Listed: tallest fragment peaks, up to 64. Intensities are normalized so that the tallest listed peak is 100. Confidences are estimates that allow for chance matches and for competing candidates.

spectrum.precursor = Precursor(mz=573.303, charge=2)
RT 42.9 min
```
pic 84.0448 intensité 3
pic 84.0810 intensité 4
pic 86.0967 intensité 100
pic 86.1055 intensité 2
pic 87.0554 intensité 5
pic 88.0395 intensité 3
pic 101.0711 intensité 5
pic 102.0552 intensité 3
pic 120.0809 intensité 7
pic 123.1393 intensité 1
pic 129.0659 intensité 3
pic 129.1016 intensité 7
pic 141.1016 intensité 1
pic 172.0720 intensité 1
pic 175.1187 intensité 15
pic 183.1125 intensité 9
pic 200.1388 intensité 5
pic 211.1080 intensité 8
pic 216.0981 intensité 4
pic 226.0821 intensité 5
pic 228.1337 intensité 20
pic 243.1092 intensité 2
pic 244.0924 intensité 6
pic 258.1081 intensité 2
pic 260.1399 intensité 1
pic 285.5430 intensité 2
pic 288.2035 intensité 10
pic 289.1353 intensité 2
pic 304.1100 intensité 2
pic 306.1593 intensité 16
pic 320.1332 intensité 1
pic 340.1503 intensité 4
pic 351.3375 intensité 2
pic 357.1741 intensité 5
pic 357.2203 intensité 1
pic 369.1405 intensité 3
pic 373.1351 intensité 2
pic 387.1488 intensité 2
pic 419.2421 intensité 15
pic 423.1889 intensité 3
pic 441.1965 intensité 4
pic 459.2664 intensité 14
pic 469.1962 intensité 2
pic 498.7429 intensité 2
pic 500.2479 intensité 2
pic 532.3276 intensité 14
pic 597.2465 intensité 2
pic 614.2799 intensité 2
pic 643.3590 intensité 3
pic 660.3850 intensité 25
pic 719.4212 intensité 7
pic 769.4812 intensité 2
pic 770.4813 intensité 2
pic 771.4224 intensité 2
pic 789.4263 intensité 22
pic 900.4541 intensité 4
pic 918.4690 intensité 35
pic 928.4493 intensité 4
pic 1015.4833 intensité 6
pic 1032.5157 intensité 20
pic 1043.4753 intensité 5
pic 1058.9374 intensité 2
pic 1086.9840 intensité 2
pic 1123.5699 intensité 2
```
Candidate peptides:
1. INEEQLIMR, 99%
PTMs: none
Molecular formula: C48H84N14O16S
Intensity explained: 77%
Cleavages seen: 8 of 8
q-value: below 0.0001
Protein: MoxR-like ATPase (SAMN05192540_0954, A0A1H4KIN3)
Position in protein: 192-200
Observed mass: 1144.591 Da
Order not fixed by the main ion series: none
Peaks accounted for: 175.1187 y1, 306.1593 y2, 419.2421 y3, 532.3276 y4, 660.3850 y5, 789.4263 y6, 918.4690 y7, 1032.5157 y8, 228.1337 b2, 357.1741 b3, 614.2799 b5, 289.1353 y2-NH3, 643.3590 y5-NH3, 771.4224 y6-H2O, 900.4541 y7-H2O, 1015.4833 y8-NH3, 211.1080 b2-NH3, 340.1503 b3-NH3, 469.1962 b4-NH3, 597.2465 b5-NH3, 200.1388 a2, 216.0981 int NE-CO, 226.0821 int NE-H2O, 244.0924 int NE, 258.1081 int EQ, 369.1405 int EEQ-H2O, 373.1351 int NEE, 387.1488 int EEQ, 84.0448 imm E-H2O, 86.0967 imm L/I, 87.0554 imm N, 101.0711 imm Q, 102.0552 imm E

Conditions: The biological material was derived from Maribacter sp. MAR_2009_72. Peptides were generated by digestion with trypsin. Spectra from Q Exactive HF, fragmentation method HCD.